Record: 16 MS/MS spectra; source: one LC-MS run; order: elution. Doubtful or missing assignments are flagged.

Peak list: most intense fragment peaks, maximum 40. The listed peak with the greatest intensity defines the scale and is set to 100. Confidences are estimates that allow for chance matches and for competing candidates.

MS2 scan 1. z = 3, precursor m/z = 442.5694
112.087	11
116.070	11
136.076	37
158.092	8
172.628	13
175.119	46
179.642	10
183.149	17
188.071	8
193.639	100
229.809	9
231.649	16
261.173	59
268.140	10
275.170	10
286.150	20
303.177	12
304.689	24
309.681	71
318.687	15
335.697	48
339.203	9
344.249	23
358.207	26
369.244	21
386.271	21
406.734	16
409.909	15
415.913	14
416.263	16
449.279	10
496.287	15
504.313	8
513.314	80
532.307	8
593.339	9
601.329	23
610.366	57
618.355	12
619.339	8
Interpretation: [TMT6plex]-RYS[Phospho]PPIQR, probability 0.99
Precursor error: +0.6 ppm
Taxon: Homo sapiens
Peak assignments: 193.64 (b1(2+)) | 513.31 (y4) | 309.68 (b3-H3PO4(2+)) | 610.37 (y5) | 175.12 (y1) | 136.08 (imm. Y) | 358.21 (b4-H3PO4(2+)) | 386.27 (b1) | 286.15 (y2-NH3) | 416.26 (y3) | 406.73 (b5-H3PO4(2+)) | 409.91 (precursor-H3PO4(3+)) | 496.29 (y4-NH3) | 303.18 (y2) | 618.36 (b3-H3PO4) | 112.09 (imm. R-NH3) | 275.17 (b2(2+)) | 339.20 (int. PIQ) | 593.34 (y5-NH3) | 158.09 (y1-NH3) | 532.31 (b2-NH3)

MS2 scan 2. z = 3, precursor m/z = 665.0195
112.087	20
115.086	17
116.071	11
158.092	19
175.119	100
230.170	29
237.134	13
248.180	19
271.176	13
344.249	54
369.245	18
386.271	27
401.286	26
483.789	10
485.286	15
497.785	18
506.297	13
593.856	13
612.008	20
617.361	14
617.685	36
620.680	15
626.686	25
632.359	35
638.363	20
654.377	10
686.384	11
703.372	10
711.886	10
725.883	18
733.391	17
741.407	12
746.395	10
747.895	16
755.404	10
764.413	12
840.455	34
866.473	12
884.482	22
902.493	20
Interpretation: [TMT6plex]-RPTSSPRPTS[Phospho]SELLR, probability 0.70 or [TMT6plex]-RPTSSPRPT[Phospho]SSELLR, probability 0.05 or [TMT6plex]-RPTSS[Phospho]PRPTSSELLR, probability 0.05
The fragments leave the site open.
Taxon: Homo sapiens
Peak assignments, assuming the first: 175.12 (y1) | 632.36 (precursor-H3PO4(3+)) | 230.17 (cleaved tag) | 386.27 (b1) | 401.29 (y3) | 884.48 (y8-H3PO4) | 112.09 (imm. R-NH3) | 158.09 (y1-NH3) | 497.79 (b7-NH3(2+)) | 747.90 (b12-H3PO4(2+)) | 617.36 (y5) | 506.30 (b7(2+)) | 271.18 (y2-NH3) | 741.41 (b5-NH3) | 686.38 (y6-H3PO4) | 755.40 (y14-H3PO4(2+)) | 654.38 (b4-NH3)

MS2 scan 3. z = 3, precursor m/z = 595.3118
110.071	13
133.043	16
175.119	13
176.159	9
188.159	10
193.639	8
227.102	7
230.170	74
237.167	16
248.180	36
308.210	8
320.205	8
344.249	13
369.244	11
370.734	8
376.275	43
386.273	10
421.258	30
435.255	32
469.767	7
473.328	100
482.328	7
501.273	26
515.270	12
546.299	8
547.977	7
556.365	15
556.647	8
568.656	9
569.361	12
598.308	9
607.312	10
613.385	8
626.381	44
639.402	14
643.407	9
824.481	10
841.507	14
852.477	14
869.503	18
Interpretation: [TMT6plex]-RISGPEC[Carbamidomethyl]TT[Phospho]PK[TMT6plex], probability 0.95
Precursor error: +1.7 ppm
Taxon: Homo sapiens
Peak assignments: 473.33 (y2) | 230.17 (cleaved tag) | 626.38 (b4-NH3) | 376.28 (y1) | 435.26 (b6(2+)) | 869.50 (b6) | 133.04 (imm. C(cam)) | 237.17 (y2(2+)) | 556.37 (y3-H3PO4) | 841.51 (a6) | 852.48 (b6-NH3) | 515.27 (b7(2+)) | 569.36 (b3-NH3) | 607.31 (b9-H3PO4(2+)) | 386.27 (b1) | 643.41 (b4) | 193.64 (b1(2+)) | 370.73 (b5(2+)) | 482.33 (b2-NH3) | 227.10 (int. PE)

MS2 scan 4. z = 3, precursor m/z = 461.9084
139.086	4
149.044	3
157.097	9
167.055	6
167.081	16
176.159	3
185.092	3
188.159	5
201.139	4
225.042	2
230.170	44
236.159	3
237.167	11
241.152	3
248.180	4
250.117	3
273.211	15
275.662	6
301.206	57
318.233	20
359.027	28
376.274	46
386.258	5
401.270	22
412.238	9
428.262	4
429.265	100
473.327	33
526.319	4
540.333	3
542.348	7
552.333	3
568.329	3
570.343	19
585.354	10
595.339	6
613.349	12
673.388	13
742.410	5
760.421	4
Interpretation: [TMT6plex]-AQPSMS[Phospho]PK[TMT6plex], probability 0.99
Precursor error: -0.1 ppm
Taxon: Homo sapiens
Peak assignments: 429.27 (b2) | 301.21 (b1) | 376.27 (y1) | 230.17 (cleaved tag) | 473.33 (y2) | 401.27 (a2) | 167.08 (int. PS-H2O) | 273.21 (a1) | 673.39 (y4-H3PO4) | 613.35 (b4) | 237.17 (y2(2+)) | 585.35 (a4) | 412.24 (b2-NH3) | 157.10 (int. PS-CO) | 542.35 (y3-H3PO4) | 595.34 (b4-H2O) | 526.32 (b3) | 760.42 (y5-H3PO4) | 185.09 (int. PS)

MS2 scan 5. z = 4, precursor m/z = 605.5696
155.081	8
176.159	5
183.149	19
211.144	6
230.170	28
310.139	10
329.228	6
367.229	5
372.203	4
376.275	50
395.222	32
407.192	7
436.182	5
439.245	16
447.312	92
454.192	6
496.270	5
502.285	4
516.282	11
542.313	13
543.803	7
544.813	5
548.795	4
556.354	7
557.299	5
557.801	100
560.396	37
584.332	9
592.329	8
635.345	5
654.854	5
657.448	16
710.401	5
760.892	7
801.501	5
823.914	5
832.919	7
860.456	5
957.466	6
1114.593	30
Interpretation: [TMT6plex]-HERPAGPGT[Phospho]PPPDSGPLAK[TMT6plex], probability 0.99
Precursor error: +1.3 ppm
Taxon: Homo sapiens
Peak assignments: 557.80 (b9-H3PO4(2+)) | 447.31 (y2) | 376.28 (y1) | 560.40 (y3) | 1114.59 (b9-H3PO4) | 230.17 (cleaved tag) | 183.15 (int. PL-CO) | 439.25 (b6(2+)) | 657.45 (y4) | 516.28 (b8(2+)) | 310.14 (int. PPD) | 155.08 (int. GP) | 760.89 (b13-H3PO4(2+)) | 407.19 (int. PPPD) | 832.92 (b15-H3PO4(2+)) | 454.19 (int. PPDSG) | 211.14 (int. PL) | 329.23 (y4(2+)) | 635.35 (b3-NH3) | 860.46 (b6-NH3) | 654.85 (b11-H3PO4(2+)) | 367.23 (b1) | 496.27 (b2) | 801.50 (y6)

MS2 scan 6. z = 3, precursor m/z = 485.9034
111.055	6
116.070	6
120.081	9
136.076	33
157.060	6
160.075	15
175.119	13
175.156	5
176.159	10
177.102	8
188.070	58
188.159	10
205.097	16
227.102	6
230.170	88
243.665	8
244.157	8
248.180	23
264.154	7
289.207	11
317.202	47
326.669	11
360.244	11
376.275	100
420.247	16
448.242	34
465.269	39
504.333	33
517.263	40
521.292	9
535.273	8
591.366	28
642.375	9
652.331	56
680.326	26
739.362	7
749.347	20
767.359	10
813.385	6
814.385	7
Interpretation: [TMT6plex]-SMSYS[Phospho]SQK[TMT6plex], probability 0.80 or [TMT6plex]-SMS[Phospho]YSSQK[TMT6plex], probability 0.15
The fragments leave the site open.
Taxon: Homo sapiens
Peak assignments, assuming the first: 376.28 (y1) | 230.17 (cleaved tag) | 317.20 (b1) | 517.26 (b3-H2O) | 448.24 (b2) | 504.33 (y2) | 136.08 (imm. Y) | 591.37 (y3) | 680.33 (b4-H2O) | 420.25 (a2) | 289.21 (a1) | 767.36 (b5-H3PO4) | 244.16 (y2-NH3(2+)) | 535.27 (b3)

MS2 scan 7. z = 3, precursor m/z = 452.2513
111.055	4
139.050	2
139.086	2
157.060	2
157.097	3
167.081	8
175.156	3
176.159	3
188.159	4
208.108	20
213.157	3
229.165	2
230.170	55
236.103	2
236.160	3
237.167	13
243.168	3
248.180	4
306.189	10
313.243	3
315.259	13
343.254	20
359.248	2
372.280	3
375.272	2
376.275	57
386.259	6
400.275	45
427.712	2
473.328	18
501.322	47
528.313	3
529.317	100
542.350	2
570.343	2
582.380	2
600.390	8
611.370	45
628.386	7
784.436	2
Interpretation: [TMT6plex]-IGEVSS[Phospho]PK[TMT6plex], probability 0.55 or [TMT6plex]-IGEVS[Phospho]SPK[TMT6plex], probability 0.40
The fragments leave the site open.
Taxon: Homo sapiens
Peak assignments, assuming the first: 529.32 (b3) | 376.28 (y1) | 230.17 (cleaved tag) | 501.32 (a3) | 400.28 (b2) | 343.25 (b1) | 473.33 (y2) | 315.26 (a1) | 237.17 (y2(2+)) | 600.39 (a4) | 628.39 (b4) | 372.28 (a2) | 542.35 (y3-H3PO4) | 784.44 (b6-H3PO4) | 359.25 (y1-NH3)

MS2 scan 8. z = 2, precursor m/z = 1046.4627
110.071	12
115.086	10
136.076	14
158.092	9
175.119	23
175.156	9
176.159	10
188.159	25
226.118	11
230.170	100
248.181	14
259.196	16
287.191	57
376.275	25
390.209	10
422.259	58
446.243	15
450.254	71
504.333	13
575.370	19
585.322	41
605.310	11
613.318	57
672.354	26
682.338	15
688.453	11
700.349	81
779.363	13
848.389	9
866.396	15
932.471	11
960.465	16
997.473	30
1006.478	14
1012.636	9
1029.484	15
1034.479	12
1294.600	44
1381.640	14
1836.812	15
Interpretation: [TMT6plex]-GYYSPYS[Phospho]VSGSGSTAGSR, probability 0.85 or [TMT6plex]-GYYSPYSVS[Phospho]GSGSTAGSR, probability 0.10
The fragments leave the site open.
Precursor error: -1.9 ppm
Taxon: Homo sapiens
Peak assignments, assuming the first: 230.17 (cleaved tag) | 700.35 (b4) | 450.25 (b2) | 422.26 (a2) | 613.32 (b3) | 287.19 (b1) | 1294.60 (y14-H3PO4) | 585.32 (a3) | 997.47 (precursor-H3PO4(2+)) | 672.35 (a4) | 175.12 (y1) | 960.47 (b6) | 259.20 (a1) | 682.34 (b4-H2O) | 1029.48 (b7-H3PO4) | 866.40 (y10) | 136.08 (imm. Y) | 1381.64 (y15-H3PO4) | 779.36 (y9) | 1034.48 (y12-H3PO4) | 932.47 (a6) | 390.21 (y4) | 158.09 (y1-NH3) | 848.39 (y10-H2O)

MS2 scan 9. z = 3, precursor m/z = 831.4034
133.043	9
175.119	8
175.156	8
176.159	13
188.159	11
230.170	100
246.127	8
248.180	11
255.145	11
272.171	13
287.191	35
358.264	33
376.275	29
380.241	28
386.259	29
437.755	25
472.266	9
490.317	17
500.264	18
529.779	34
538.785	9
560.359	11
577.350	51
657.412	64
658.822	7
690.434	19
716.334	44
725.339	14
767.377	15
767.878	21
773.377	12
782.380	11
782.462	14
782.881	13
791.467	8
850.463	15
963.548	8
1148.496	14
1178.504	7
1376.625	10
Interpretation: [TMT6plex]-K[TMT6plex]GDDS[Phospho]DEEDLC[Carbamidomethyl]ISNK[TMT6plex], probability 0.99
Precursor error: +5.0 ppm
Taxon: Homo sapiens
Peak assignments: 230.17 (cleaved tag) | 577.35 (y3) | 716.33 (b9-H3PO4(2+)) | 529.78 (b6-H3PO4(2+)) | 358.26 (y1-H2O) | 376.28 (y1) | 380.24 (b3(2+)) | 437.76 (b4(2+)) | 690.43 (y4) | 490.32 (y2) | 850.46 (y5) | 133.04 (imm. C(cam)) | 472.27 (b5-H3PO4(2+)) | 963.55 (y6) | 658.82 (b8-H3PO4(2+))

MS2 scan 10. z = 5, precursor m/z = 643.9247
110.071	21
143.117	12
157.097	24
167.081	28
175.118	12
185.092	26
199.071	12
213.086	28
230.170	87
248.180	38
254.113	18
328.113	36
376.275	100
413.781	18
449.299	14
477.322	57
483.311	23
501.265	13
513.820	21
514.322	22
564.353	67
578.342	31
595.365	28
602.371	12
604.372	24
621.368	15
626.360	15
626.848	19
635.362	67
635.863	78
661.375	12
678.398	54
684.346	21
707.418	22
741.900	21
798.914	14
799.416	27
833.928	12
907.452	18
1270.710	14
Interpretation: [TMT6plex]-GK[TMT6plex]LS[Phospho]AEENPDDSEVPSSSGINSTK[TMT6plex], probability 0.90
Precursor error: +0.6 ppm
Taxon: Homo sapiens
Peak assignments: 376.28 (y1) | 230.17 (cleaved tag) | 635.86 (b8-H3PO4(2+) isotope) | 635.36 (b8-H3PO4(2+)) | 564.35 (y3) | 477.32 (y2) | 678.40 (y4) | 328.11 (int. PDD) | 578.34 (b7-H3PO4(2+)) | 167.08 (int. PS-H2O) | 213.09 (int. PD) | 799.42 (b11-H3PO4(2+) isotope) | 185.09 (int. PS) | 157.10 (int. PS-CO) | 514.32 (b6-H3PO4(2+) isotope) | 513.82 (b6-H3PO4(2+)) | 684.35 (b8(2+)) | 413.78 (b4-H3PO4(2+)) | 798.91 (b11-H3PO4(2+)) | 449.30 (b5-H3PO4(2+)) | 661.38 (y4-NH3)

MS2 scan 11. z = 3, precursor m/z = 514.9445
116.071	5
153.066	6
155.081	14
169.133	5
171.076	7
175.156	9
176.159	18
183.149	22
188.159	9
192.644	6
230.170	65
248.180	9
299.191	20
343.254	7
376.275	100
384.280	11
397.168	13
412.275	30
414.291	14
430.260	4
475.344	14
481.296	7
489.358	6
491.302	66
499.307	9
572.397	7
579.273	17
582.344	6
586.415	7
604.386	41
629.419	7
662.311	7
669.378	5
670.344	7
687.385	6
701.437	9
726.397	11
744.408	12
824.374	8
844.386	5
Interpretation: [TMT6plex]-S[Phospho]ISTSGPLDK[TMT6plex], probability 0.99
Precursor error: +0.6 ppm
Taxon: Homo sapiens
Peak assignments: 376.28 (y1) | 491.30 (y2) | 230.17 (cleaved tag) | 604.39 (y3) | 412.28 (b2-H3PO4) | 579.27 (b3-H2O) | 155.08 (int. GP) | 397.17 (b1) | 744.41 (b6-H3PO4) | 701.44 (y4) | 499.31 (b3-H3PO4) | 824.37 (b6-H2O) | 687.39 (b5-H3PO4)

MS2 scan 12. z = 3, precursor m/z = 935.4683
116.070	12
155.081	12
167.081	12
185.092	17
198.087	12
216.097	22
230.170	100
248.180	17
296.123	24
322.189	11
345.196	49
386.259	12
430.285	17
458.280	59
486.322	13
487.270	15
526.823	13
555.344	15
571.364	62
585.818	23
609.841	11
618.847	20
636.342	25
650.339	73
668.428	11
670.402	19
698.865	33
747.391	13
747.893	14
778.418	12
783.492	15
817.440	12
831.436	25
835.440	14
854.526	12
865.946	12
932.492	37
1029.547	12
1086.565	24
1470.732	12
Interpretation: [TMT6plex]-AADRLPNLSS[Phospho]PSAEGPPGPPSGPAPR, probability 0.70 or [TMT6plex]-AADRLPNLS[Phospho]SPSAEGPPGPPSGPAPR, probability 0.15
The fragments leave the site open.
Taxon: Homo sapiens
Peak assignments, assuming the first: 230.17 (cleaved tag) | 932.49 (y10) | 1086.57 (y12) | 618.85 (b10-H3PO4(2+)) | 487.27 (b3) | 835.44 (y9) | 778.42 (y8) | 1029.55 (y11) | 1470.73 (y16) | 322.19 (b4(2+))

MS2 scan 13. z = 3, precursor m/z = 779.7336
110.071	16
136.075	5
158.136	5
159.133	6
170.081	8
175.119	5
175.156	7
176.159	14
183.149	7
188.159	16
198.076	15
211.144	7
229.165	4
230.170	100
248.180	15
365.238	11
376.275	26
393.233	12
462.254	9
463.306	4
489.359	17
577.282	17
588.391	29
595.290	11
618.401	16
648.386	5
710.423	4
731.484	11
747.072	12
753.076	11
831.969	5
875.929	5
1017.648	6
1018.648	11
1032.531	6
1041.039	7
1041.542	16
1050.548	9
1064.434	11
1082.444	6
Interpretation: [TMT6plex]-YS[Phospho]DNEEDSK[TMT6plex]IELK[TMT6plex], probability 0.98
Precursor error: +1.4 ppm
Taxon: Homo sapiens
Peak assignments: 230.17 (cleaved tag) | 588.39 (y6(2+)) | 376.28 (y1) | 489.36 (y2) | 577.28 (b3-H3PO4) | 618.40 (y3) | 393.23 (b1) | 747.07 (precursor-H3PO4(3+)) | 1064.43 (b7-H3PO4) | 365.24 (a1) | 731.48 (y4) | 462.25 (b2-H3PO4) | 136.08 (imm. Y) | 875.93 (b11-H3PO4(2+)) | 831.97 (y10(2+)) | 710.42 (y8(2+))

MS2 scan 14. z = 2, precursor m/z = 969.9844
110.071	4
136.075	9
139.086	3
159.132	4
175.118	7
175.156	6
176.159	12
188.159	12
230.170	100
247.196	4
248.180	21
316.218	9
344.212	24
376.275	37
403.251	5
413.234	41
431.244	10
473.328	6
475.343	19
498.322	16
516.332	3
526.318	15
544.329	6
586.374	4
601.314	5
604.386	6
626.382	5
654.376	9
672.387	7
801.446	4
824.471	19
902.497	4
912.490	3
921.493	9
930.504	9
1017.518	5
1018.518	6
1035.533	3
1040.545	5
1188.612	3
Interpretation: [TMT6plex]-NS[Phospho]IQFTDGYEVK[TMT6plex], probability 0.75 or [TMT6plex]-NSIQFT[Phospho]DGYEVK[TMT6plex], probability 0.25
The fragments leave the site open.
Taxon: Homo sapiens
Peak assignments, assuming the first: 230.17 (cleaved tag) | 413.23 (b2-H3PO4) | 376.28 (y1) | 344.21 (b1) | 824.47 (y5) | 475.34 (y2) | 526.32 (b3-H3PO4) | 316.22 (a1) | 921.49 (y6-H2O) | 136.08 (imm. Y) | 654.38 (b4-H3PO4) | 604.39 (y3) | 1018.52 (b7-H3PO4 isotope) | 1017.52 (b7-H3PO4) | 1040.55 (y7) | 902.50 (b6-H3PO4) | 586.37 (y3-H2O) | 801.45 (b5-H3PO4)

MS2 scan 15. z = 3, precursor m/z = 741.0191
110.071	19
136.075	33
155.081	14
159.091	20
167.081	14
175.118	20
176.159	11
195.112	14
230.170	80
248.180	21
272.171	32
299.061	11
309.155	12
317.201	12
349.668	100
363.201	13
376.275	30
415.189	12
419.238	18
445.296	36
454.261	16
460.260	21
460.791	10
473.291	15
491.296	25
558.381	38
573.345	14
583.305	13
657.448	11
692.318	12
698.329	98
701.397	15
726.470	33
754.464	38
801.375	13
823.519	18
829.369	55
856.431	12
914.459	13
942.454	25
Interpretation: [TMT6plex]-SHEDMLYPPS[Phospho]VLS[Phospho]K[TMT6plex], probability 0.50 or [TMT6plex]-SHEDMLY[Phospho]PPSVLS[Phospho]K[TMT6plex], probability 0.50
The fragments leave the site open.
Taxon: Homo sapiens
Peak assignments, assuming the first: 349.67 (b4(2+)) | 698.33 (b4) | 230.17 (cleaved tag) | 829.37 (b5) | 558.38 (y3-H3PO4) | 445.30 (y2-H3PO4) | 136.08 (imm. Y) | 376.28 (y1) | 942.45 (b6) | 110.07 (imm. H) | 454.26 (b2) | 195.11 (int. PP) | 801.38 (a5) | 583.31 (b3) | 914.46 (a6) | 415.19 (b5(2+)) | 317.20 (b1) | 657.45 (y4-H3PO4)

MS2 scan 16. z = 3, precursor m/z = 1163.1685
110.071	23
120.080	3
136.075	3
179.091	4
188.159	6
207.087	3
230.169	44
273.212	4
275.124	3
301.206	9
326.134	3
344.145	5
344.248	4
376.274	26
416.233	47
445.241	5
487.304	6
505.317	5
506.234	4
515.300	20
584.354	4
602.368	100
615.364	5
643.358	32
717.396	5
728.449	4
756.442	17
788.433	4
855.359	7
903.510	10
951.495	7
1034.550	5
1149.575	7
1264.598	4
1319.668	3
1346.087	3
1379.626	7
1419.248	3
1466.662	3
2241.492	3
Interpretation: [TMT6plex]-ADVQLFMDDDSYS[Phospho]HHS[Phospho]GLEYADPEK[TMT6plex], probability 0.50 or [TMT6plex]-ADVQLFMDDDSY[Phospho]SHHS[Phospho]GLEYADPEK[TMT6plex], probability 0.40 or [TMT6plex]-ADVQLFMDDDSY[Phospho]S[Phospho]HHSGLEYADPEK[TMT6plex], probability 0.05
The fragments leave the site open.
Taxon: Homo sapiens
Peak assignments, assuming the first: 602.37 (y3) | 416.23 (b2) | 230.17 (cleaved tag) | 643.36 (b4) | 376.27 (y1) | 110.07 (imm. H) | 515.30 (b3) | 756.44 (b5) | 903.51 (b6) | 301.21 (b1) | 1379.63 (b10) | 951.50 (y6) | 1149.58 (b8) | 487.30 (a3) | 505.32 (y2) | 717.40 (y4) | 1034.55 (b7) | 615.36 (a4) | 728.45 (a5) | 584.35 (y3-H2O) | 273.21 (a1) | 1264.60 (b9) | 788.43 (y5) | 275.12 (int. HH) | 1466.66 (b11) | 1319.67 (y10-H3PO4) | 136.08 (imm. Y) | 120.08 (imm. F)

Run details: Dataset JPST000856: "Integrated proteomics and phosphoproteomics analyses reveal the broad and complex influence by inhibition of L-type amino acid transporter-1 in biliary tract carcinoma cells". The origin of the sample is Homo sapiens. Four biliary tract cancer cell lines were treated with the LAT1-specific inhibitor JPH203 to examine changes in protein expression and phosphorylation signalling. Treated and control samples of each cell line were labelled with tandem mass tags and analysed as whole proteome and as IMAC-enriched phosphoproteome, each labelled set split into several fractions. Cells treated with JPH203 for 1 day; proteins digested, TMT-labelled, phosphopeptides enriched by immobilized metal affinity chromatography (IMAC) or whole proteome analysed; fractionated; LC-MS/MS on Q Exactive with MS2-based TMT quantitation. Sample details: strain: KKU-213; material: biliary tract cancer cells; extract: IMAC phosphopeptide enrichment. Digested with trypsin. Instrument used: Q Exactive.